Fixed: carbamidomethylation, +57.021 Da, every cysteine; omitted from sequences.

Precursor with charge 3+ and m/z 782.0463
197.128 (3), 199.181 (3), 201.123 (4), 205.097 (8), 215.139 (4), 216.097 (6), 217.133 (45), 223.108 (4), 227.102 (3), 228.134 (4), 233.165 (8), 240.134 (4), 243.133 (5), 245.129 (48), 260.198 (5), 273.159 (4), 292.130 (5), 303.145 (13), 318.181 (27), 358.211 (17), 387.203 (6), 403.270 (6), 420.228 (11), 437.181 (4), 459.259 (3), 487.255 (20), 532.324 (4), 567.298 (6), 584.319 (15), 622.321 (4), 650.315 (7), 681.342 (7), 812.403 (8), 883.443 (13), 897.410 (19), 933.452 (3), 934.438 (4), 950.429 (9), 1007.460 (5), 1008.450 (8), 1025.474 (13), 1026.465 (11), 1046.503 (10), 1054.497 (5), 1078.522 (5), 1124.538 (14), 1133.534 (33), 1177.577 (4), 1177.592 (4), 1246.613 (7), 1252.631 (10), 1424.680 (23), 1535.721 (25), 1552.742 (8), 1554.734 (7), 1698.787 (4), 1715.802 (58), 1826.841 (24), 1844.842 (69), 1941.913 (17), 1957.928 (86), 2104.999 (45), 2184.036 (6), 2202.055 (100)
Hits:
1) (+43.01)-VPFIEYQGDKVQDTNFCIK	0.80
Fragment matches: y18 2202.055; y16 1957.928; y15 1844.842; y14 1715.802; int(PF) 245.129; int(PF-CO) 217.133; y17 2104.999; y13-NH3 1535.721; y15-H2O 1826.841; y12 1424.680; int(PFIE) 487.255; y7 897.410; int(PFI) 358.211; y9 1124.538; y8 1025.474; y3 420.228; y10 1252.631; y13 1552.742; y8-NH3 1008.450; int(PFIEY) 650.315; y5 681.342; y4 567.298; b3 387.203; y18-H2O 2184.036; int(TN) 216.097; y2 260.198; y8-H2O 1007.460; int(IE) 243.133; int(YQ) 292.130; int(VQ) 228.134; b2 240.134; y14-NH3 1698.787; int(IE-CO) 215.139

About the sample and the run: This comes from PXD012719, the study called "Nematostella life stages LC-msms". The sample was obtained from Nematostella vectensis. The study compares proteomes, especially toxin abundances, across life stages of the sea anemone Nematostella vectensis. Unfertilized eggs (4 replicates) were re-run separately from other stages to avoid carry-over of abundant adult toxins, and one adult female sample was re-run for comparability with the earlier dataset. The proteins underwent trypsin digestion. The instrument in this experiment was Q Exactive. These are deconvoluted peaks, so an ion of higher charge, the precursor included, can appear at its 1+ m/z.